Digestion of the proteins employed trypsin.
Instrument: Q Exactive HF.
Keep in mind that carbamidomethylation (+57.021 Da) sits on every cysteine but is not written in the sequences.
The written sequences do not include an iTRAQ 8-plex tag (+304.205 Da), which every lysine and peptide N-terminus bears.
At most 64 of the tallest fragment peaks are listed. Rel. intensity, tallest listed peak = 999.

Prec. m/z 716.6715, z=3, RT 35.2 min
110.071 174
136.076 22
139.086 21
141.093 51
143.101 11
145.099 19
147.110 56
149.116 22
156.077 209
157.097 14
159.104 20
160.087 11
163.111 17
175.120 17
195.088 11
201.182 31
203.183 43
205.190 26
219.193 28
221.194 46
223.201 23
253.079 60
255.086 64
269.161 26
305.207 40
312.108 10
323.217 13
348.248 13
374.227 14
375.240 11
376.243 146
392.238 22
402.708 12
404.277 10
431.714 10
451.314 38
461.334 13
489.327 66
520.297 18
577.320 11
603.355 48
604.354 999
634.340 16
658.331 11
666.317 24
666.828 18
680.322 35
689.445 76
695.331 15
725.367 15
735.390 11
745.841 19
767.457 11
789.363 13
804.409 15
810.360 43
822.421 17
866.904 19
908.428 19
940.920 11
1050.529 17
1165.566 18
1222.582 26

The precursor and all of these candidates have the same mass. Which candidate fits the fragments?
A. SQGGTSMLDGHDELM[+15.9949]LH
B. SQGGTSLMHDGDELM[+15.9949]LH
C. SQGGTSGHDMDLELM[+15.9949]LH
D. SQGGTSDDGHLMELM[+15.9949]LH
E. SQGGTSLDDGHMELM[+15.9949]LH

E (SQGGTSLDDGHMELM[+15.9949]LH). Counting the matched b and y ions gives 12 for A, 12 for B, 12 for C, 14 for D and 17 for E.

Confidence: 99%
Assignments: 110.071 imm(H), 156.077 y1, 269.161 y2, 392.238 b1, 520.297 b2, 577.320 b3, 634.340 b4, 658.331 y5, 680.322 b11++, 695.331 precursor-CH4SO+++, 735.390 b5, 745.841 b12++, 789.363 y6, 804.409 b6-H2O, 810.360 b13++, 822.421 b6, 866.904 b14++, 1050.529 b8, 1165.566 b9, 1222.582 b10